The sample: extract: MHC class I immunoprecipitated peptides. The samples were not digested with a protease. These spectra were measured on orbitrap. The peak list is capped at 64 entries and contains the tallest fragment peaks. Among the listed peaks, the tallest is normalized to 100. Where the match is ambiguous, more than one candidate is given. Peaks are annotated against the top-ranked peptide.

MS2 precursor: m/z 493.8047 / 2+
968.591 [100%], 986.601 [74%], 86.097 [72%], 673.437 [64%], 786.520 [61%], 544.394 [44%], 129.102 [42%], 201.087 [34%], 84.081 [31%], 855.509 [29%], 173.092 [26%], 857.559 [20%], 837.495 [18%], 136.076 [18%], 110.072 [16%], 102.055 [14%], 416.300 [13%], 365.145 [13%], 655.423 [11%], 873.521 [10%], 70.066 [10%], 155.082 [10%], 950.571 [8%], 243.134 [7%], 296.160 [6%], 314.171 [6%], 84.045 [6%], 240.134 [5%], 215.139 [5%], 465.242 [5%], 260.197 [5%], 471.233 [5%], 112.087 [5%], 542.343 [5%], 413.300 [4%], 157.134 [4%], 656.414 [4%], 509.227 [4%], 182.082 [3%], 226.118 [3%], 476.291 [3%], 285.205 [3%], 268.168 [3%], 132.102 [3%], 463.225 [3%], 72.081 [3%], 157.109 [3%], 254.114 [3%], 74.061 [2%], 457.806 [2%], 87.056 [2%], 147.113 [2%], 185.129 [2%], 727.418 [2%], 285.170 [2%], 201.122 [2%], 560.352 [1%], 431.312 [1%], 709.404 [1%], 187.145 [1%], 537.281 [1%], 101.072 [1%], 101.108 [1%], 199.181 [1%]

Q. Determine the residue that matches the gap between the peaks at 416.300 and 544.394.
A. The gap is 128.094, which matches lysine (K), residue mass 128.095.

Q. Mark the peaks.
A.
- y1, 132.102
- y2, 260.197
- y3, 416.300
- y4, 544.394
- y5, 673.437
- y6, 786.520
- y7, 857.559
- b2, 201.087
- b3, 314.171
- b6, 727.418
- b7, 855.509
- y5-H2O, 655.423
- y5-NH3, 656.414
- b3-H2O, 296.160
- b6-H2O, 709.404
- b7-H2O, 837.495
- a1, 102.055
- a2, 173.092
- precursor, 986.601
- int AL-CO, 157.134
- int AL, 185.129
- int LE-CO, 215.139
- int LE, 243.134
- int KR, 285.205
- int KRK, 413.300
- int EKRK, 542.343
- immonium E-H2O, 84.045
- immonium K-NH3, 84.081
- immonium L/I, 86.097
- immonium K, 101.108
- immonium R-NH3, 112.087

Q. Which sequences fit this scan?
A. EALEKRKL, probability 98%

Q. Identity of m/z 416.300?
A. The peak at m/z 416.300 comes from y3, that is, the last 3 residues (RKL), charge 1+.

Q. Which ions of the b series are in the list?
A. b2, b3, b6 and b7.

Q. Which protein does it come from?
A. BAG family molecular chaperone regulator 5 (BAG5, Q9UL15), residues 350 to 357.